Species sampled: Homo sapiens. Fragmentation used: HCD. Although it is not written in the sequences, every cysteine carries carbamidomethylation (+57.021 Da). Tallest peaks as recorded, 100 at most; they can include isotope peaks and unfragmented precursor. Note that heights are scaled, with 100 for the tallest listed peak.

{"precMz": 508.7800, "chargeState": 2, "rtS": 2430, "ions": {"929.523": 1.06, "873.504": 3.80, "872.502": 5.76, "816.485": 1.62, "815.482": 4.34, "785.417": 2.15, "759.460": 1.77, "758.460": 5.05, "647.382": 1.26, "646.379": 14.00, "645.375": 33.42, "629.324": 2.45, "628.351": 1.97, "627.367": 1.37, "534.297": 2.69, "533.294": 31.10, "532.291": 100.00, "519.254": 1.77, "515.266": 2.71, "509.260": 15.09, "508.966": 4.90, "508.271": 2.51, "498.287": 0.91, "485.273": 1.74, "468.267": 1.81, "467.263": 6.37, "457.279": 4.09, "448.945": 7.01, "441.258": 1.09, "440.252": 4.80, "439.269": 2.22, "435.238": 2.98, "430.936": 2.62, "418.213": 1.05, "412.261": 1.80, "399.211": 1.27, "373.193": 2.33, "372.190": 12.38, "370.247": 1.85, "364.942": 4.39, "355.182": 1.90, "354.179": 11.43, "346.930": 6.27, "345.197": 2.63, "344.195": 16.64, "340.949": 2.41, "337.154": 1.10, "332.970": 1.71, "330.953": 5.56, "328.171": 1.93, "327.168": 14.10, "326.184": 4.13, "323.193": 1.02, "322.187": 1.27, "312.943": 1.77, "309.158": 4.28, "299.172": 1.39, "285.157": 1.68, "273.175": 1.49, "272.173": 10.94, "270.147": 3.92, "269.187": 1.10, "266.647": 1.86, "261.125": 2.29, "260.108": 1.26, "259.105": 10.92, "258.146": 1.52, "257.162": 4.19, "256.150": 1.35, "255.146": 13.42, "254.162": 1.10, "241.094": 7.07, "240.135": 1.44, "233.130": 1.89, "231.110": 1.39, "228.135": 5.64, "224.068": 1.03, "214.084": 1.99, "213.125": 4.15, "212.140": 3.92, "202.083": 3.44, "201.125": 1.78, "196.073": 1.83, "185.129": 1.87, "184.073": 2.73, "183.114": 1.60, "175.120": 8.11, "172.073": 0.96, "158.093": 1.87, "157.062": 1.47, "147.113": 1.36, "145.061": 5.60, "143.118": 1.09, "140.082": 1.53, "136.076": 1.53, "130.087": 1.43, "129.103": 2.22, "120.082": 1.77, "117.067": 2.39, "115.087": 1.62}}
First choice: SGGGLLPYPR (0.90)
Mods: none
Molecular formula: C46H73N13O13
Monoisotopic mass: 1015.5451 Da
Source protein: Zinc finger C3H1 domain-containing protein (ZFC3H1, O60293)
Position in protein: 45-54
Taxon: Homo sapiens
Stretches of unproven order: none
What each peak is:
mz,ion
175.12,y1
272.17,y2
435.24,y3
532.29,y4
645.38,y5
758.46,y6
815.48,y7
872.50,y8
929.52,y9
145.06,b2
202.08,b3
259.11,b4
372.19,b5
485.27,b6
158.09,y1-NH3
254.16,y2-H2O
255.15,y2-NH3
418.21,y3-NH3
515.27,y4-NH3
628.35,y5-NH3
184.07,b3-H2O
241.09,b4-H2O
354.18,b5-H2O
467.26,b6-H2O
117.07,a2
231.11,a4
344.20,a5
457.28,a6
172.07,GGG internal
228.14,GGL internal
233.13,PY-CO internal
261.13,PY internal
285.16,GGGL internal
136.08,immonium Y
256.15,y2-NH3 iso1
260.11,b4 iso1
273.18,y2 iso1
345.20,a5 iso1
355.18,b5-H2O iso1
373.19,b5 iso1
468.27,b6-H2O iso1
533.29,y4 iso1
534.30,y4 iso2
646.38,y5 iso1
647.38,y5 iso2
759.46,y6 iso1
816.49,y7 iso1
873.50,y8 iso1